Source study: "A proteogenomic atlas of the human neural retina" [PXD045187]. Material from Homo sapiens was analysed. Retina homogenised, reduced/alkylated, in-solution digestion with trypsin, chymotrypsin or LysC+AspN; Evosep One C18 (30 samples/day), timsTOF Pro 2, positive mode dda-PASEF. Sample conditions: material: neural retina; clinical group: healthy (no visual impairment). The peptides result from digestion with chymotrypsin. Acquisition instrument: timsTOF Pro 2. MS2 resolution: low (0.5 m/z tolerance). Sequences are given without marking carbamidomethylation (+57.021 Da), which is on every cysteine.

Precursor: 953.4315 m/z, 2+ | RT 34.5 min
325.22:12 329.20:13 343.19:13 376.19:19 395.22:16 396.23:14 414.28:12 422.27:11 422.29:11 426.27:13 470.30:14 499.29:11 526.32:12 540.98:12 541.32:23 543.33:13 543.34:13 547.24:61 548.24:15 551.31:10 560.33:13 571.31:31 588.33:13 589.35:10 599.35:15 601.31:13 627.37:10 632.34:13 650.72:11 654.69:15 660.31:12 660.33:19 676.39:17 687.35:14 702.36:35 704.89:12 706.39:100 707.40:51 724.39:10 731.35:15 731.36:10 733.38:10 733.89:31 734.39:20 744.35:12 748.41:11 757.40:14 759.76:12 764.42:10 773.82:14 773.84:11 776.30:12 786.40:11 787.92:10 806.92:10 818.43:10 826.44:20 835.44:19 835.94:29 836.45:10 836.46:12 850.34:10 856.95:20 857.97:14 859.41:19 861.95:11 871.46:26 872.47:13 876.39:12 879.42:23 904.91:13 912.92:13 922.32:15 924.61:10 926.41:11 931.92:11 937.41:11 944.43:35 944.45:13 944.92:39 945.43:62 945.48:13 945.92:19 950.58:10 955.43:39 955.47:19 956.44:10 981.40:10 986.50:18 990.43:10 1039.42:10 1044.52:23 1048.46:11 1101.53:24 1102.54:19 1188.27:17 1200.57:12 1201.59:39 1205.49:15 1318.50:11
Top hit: VGGLNFNTDEQALEDHF - 0.90
Molecular formula: C83H120N22O30
Monoisotopic mass: 1904.8541 Da
Backbone bonds with an ion: 6 of 16
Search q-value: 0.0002
Protein match: RNA-binding protein 3 (RBM3, P98179)
Position in protein: 10-26
Species: Homo sapiens
Stretches of unproven order: V1-F6, T8-E10, E14-F17
Labelled peaks: 547.24 (y4) | 548.24 (y4 isotope) | 560.33 (a6) | 571.31 (b6-NH3) | 588.33 (b6) | 660.33 (y5) | 702.36 (b7) | 731.35 (y6) | 786.40 (b8-NH3) | 859.41 (y7) | 944.92 (parent-H2O++) | 1318.50 (y11)